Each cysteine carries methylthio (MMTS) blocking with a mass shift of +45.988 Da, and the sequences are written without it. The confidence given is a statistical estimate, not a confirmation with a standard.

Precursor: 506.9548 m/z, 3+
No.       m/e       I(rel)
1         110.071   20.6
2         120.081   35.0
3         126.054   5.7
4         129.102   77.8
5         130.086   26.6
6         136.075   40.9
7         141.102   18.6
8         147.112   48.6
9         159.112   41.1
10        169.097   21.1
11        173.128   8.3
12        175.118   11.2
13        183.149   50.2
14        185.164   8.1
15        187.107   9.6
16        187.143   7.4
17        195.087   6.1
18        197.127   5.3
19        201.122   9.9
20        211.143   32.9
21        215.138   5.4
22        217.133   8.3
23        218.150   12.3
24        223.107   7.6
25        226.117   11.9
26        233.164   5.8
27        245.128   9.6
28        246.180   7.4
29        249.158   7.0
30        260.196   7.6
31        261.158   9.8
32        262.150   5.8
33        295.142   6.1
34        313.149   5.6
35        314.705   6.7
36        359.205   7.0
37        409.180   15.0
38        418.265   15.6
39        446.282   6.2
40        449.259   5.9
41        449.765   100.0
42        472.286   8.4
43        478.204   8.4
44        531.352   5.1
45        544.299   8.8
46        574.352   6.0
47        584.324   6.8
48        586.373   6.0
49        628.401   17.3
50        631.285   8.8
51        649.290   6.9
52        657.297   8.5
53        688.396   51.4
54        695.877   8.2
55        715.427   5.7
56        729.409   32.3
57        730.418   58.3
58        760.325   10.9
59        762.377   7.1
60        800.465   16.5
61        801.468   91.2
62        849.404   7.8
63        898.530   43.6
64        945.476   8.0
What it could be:
1) KGFLKDDSPISIAK 99%
Modifications: none; Elemental formula: C69H115N17O21; Theoretical neutral mass: 1517.8453 Da; Precursor error: -1.8 ppm; Matched intensity: 26%; Bond coverage: 9 of 13; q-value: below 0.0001; From protein: ADP-ribosylation factor guanine nucleotide-exchange factor SEC7 (SEC7, P11075); Location: 852-865; Order not shown by the fragments: G2-L4, S11-I12
Peaks accounted for:
120.081 → imm. F
129.102 → y_1-18
130.086 → y_1-17
147.112 → y_1
169.097 → b_2-17
201.122 → y_2-17
218.150 → y_2
314.705 → y_6(2+)
418.265 → y_4
446.282 → b_4
531.352 → y_5
628.401 → y_6
695.877 → y_13(2+)
715.427 → y_7
945.476 → y_9

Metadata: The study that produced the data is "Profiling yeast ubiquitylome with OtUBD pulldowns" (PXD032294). Sample source (organism): Saccharomyces cerevisiae. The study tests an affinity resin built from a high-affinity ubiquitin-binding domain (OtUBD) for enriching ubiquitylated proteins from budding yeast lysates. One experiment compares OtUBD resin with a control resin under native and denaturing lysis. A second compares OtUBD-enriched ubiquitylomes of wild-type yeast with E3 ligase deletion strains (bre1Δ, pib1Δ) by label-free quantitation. Recorded for this sample: material: whole cell lysate, affinity pulldown eluate; medium: YPD; time: mid-exponential phase. Digestion was done with trypsin. The spectra were recorded on Q Exactive.